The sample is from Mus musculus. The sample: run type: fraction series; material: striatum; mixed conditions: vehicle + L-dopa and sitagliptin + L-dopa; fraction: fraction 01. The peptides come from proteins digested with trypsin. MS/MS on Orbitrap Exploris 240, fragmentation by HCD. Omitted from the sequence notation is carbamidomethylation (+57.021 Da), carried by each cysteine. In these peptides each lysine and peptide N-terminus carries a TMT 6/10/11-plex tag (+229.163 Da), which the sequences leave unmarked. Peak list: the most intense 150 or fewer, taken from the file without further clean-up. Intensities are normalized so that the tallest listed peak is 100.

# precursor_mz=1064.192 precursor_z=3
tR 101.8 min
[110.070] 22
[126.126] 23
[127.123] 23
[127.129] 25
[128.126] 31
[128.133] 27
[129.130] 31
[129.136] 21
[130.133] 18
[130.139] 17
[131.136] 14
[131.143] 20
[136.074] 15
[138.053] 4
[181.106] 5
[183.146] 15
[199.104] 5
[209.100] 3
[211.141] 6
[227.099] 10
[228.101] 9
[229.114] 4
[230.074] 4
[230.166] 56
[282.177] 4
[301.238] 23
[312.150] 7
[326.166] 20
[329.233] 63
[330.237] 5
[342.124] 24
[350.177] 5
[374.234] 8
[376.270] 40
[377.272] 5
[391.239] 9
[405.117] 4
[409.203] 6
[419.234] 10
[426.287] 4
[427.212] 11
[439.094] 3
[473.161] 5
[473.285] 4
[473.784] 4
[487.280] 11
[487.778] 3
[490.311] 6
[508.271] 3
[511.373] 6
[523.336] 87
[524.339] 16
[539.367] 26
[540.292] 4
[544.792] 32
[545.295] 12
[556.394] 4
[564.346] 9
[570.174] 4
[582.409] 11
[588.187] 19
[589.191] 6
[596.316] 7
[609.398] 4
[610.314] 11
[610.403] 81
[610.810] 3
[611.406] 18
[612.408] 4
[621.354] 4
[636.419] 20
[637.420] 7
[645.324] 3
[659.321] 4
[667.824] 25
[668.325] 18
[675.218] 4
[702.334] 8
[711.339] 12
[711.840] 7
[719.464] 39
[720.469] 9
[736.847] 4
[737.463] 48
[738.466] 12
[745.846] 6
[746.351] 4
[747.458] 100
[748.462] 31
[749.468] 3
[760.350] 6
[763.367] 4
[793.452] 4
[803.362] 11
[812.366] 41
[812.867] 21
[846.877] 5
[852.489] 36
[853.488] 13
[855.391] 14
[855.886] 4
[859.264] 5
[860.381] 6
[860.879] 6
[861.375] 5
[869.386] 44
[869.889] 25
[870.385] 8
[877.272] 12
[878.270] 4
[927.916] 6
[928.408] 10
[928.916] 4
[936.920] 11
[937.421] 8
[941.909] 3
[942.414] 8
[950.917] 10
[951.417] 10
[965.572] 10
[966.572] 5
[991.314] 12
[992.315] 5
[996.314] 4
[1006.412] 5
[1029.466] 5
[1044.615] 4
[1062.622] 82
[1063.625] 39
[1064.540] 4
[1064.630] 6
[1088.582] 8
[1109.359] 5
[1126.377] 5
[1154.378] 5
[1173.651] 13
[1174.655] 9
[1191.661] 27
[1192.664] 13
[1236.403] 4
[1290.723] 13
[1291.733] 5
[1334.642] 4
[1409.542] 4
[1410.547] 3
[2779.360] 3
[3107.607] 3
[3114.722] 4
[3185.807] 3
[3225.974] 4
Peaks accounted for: 110.070 -> immonium H; 126.126 -> reporter; 127.123 -> reporter; 127.129 -> reporter; 128.126 -> reporter; 128.133 -> reporter; 129.130 -> reporter; 129.136 -> reporter; 130.133 -> reporter; 130.139 -> reporter; 131.136 -> reporter; 131.143 -> reporter; 136.074 -> immonium Y; 181.106 -> int(AH-CO); 183.146 -> int(PL-CO); 199.104 -> int(PE-CO); 209.100 -> int(AH); 211.141 -> int(PL); 227.099 -> int(PE); 229.114 -> int(VE); 230.074 -> int(DN); 230.166 -> whole tag; 282.177 -> int(PLA); 301.238 -> a1; 326.166 -> int(VEP); 329.233 -> b1; 330.237 -> b1 M+1; 342.124 -> int(PED); 374.234 -> b5^2; 376.270 -> y1; 377.272 -> y1 M+1; 405.117 -> int(DSSD); 419.234 -> int(PLAH); 426.287 -> b2; 427.212 -> int(PLDT); 473.161 -> int(PEDM); 487.280 -> b7^2; 487.778 -> b7^2 M+1; 511.373 -> a3; 523.336 -> y2; 524.339 -> y2 M+1; 539.367 -> b3; 540.292 -> int(PLDTI); 544.792 -> b8^2; 545.295 -> b8^2 M+1; 582.409 -> a4; 588.187 -> int(PEDMD); 589.191 -> int(PEDMD) M+1; 610.314 -> b9^2; 610.403 -> b4; 610.810 -> b9^2 M+1; 611.406 -> b4 M+1; 612.408 -> b4 M+2; 636.419 -> y3; 637.420 -> y3 M+1; 645.324 -> int(PLAHPE); 667.824 -> b10^2; 668.325 -> b10^2 M+1; 675.218 -> int(PEDMDS); 702.334 -> b11-H2O^2; 711.339 -> b11^2; 711.840 -> b11^2 M+1; 719.464 -> a5; 720.469 -> a5 M+1; 737.463 -> y4; 738.466 -> y4 M+1; 745.846 -> b12-H2O^2; 746.351 -> b12-H2O^2 M+1; 747.458 -> b5; 748.462 -> b5 M+1; 749.468 -> b5 M+2; 803.362 -> b13-H2O^2; 812.366 -> b13^2; 812.867 -> b13^2 M+1; 852.489 -> y5; 853.488 -> y5 M+1; 860.381 -> b14-H2O^2; 860.879 -> b14-H2O^2 M+1; 861.375 -> b14-H2O^2 M+2; 869.386 -> b14^2; 869.889 -> b14^2 M+1; 870.385 -> b14^2 M+2; 941.909 -> b15-H2O^2; 950.917 -> b15^2; 951.417 -> b15^2 M+1; 965.572 -> y6; 966.572 -> y6 M+1; 1044.615 -> y7-H2O; 1088.582 -> b8; 1173.651 -> y8-H2O; 1174.655 -> y8-H2O M+1; 1191.661 -> y8; 1192.664 -> y8 M+1; 1290.723 -> y9; 1291.733 -> y9 M+1; 1334.642 -> b10
Suggested sequence: VPLAHPEDMDSSDNYVEPLDTIFK [very strong, 99%]
Calculated mass: 3189.5946 Da
From protein: Rho GTPase-activating protein 5 (Arhgap5, P97393)
Position in protein: 1077-1100
Neutral mass: 3189.554 Da